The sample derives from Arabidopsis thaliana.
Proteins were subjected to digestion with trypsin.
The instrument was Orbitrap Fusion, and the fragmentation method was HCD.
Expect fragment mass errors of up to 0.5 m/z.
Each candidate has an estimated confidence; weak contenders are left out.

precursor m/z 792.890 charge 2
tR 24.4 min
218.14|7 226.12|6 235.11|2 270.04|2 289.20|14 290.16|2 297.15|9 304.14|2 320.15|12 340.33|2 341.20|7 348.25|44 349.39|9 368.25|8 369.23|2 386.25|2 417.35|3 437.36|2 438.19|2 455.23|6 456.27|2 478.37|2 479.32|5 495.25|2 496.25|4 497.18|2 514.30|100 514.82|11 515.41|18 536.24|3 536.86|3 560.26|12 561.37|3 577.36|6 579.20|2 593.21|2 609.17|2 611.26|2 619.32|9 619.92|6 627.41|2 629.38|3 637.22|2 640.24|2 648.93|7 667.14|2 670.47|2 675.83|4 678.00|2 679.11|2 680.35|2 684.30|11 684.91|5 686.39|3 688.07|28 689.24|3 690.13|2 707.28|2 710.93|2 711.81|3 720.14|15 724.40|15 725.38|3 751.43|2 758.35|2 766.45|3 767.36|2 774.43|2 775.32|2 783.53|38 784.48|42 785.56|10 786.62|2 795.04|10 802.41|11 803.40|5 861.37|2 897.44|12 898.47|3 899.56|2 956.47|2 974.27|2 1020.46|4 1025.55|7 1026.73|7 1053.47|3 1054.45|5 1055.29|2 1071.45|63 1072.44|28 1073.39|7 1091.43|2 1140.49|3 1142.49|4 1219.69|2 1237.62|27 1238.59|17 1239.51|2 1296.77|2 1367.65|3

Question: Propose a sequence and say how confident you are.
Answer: [Gln->pyro-Glu]-QVHPDKNPGDPQAAK (very strong)

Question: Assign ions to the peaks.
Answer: y2 at 218.14 | y3 at 289.20 | a3 at 320.15 | b3 at 348.25 | y4 at 417.35 | y5-H2O at 496.25 | y5 at 514.30 | b5 at 560.26 | b5 13C at 561.37 | y12++ at 619.32 | y6 at 629.38 | b13++ at 684.30 | y7 at 686.39 | y13++ at 688.07 | b14++ at 720.14 | y8-NH3 at 766.45 | a7 at 774.43 | y8 at 783.53 | b7 at 802.41 | b7 13C at 803.40 | y9 at 897.44 | y9 13C at 898.47 | b9 at 956.47 | y10 at 1025.55 | b10-H2O at 1053.47 | b10-NH3 at 1054.45 | b10-NH3 13C at 1055.29 | b10 at 1071.45 | b10 13C at 1072.44 | y12-H2O at 1219.69 | y12 at 1237.62 | y12 13C at 1238.59 | b13 at 1367.65

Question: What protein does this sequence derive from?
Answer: (thale cress) hypothetical protein (At4g39150, A0A384LIF6), residues 32 to 46.

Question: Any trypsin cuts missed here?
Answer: The missed-cleavage count is 1, with no cut after K6.

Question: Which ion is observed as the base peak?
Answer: The identity of the m/z 514.30 peak is y5: the last 5 residues (PQAAK), charge 1+.